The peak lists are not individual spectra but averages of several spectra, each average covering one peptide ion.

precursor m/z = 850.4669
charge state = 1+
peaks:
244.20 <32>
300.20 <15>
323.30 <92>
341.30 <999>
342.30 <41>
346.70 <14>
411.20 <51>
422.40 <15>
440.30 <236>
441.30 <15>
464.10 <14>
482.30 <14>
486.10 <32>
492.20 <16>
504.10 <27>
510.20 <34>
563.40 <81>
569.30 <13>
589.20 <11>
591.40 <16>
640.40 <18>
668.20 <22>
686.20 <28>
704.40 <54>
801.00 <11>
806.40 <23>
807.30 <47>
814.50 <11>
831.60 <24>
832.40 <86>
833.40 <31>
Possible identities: {"Q(-17.03)VAEVPPK": "99%"}
PTMs: cyclisation to pyroglutamate on Q1
Elemental formula: C39H63N9O12
Bond coverage: 3 of 7
Organism: Gallus gallus
Residues the ladder does not order: Q1-E4
Assigned peaks:
323.30 → y3-H2O
341.30 → y3
411.20 → b4
440.30 → y4
441.30 → y4 M+1
704.40 → b7
832.40 → parent-H2O

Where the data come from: The analysed material came from Gallus gallus. MS/MS fragmentation: CID. Fragment m/z values are accurate only to about 0.5.